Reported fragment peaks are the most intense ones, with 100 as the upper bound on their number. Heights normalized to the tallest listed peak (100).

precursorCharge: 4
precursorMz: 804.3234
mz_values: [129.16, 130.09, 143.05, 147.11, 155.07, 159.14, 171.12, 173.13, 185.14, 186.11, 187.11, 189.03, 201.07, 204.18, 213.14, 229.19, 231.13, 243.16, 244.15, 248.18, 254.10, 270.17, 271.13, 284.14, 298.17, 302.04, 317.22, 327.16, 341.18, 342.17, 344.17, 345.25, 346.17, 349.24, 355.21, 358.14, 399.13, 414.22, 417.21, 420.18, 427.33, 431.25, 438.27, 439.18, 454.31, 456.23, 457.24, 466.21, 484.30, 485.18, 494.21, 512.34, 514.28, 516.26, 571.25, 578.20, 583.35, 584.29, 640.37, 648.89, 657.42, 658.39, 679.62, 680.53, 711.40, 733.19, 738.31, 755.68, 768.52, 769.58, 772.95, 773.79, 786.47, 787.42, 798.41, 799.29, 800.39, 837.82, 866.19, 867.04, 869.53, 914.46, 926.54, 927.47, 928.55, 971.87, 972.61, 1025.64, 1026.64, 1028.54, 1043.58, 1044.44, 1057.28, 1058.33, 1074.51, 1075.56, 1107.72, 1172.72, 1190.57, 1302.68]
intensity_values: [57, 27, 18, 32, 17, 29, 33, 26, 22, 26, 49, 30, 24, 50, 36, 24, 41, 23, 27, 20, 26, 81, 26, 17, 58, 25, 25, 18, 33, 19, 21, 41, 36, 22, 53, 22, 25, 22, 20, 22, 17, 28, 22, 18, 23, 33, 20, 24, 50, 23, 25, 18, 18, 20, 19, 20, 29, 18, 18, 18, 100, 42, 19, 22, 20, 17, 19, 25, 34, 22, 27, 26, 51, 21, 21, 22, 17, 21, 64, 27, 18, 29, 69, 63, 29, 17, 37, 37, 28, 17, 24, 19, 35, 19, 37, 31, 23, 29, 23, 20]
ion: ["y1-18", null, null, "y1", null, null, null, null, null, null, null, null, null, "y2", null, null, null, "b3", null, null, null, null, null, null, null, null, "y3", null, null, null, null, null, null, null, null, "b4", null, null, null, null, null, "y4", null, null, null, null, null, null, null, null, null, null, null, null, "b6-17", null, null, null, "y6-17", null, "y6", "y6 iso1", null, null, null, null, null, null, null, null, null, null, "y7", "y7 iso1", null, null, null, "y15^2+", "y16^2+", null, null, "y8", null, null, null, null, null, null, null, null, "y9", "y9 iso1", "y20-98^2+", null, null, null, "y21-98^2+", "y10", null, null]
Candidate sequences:
1. GGQDDDDAETGLT[Phospho]EGEGEGEEEKEPENLGK (0.90)
2. GGQDDDDAET[Phospho]GLTEGEGEGEEEKEPENLGK (0.10)
Mods: phosphorylation on T13; Elemental formula: C124H193N34O64P; Calculated mass: 3213.2630 Da; Error: +0.5 ppm; Cleavages seen: 13 of 29; Source protein: Synaptotagmin-2 (Syt2, P46097); Taxon: Mus musculus; Residues whose order the peaks leave open: G1-Q3, D5-E14, E16-E20, P25-E26

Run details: Derived from Mus musculus. The peptides were measured on Orbitrap Fusion Lumos. Fragments were measured at unit resolution, so match them within 0.5 m/z.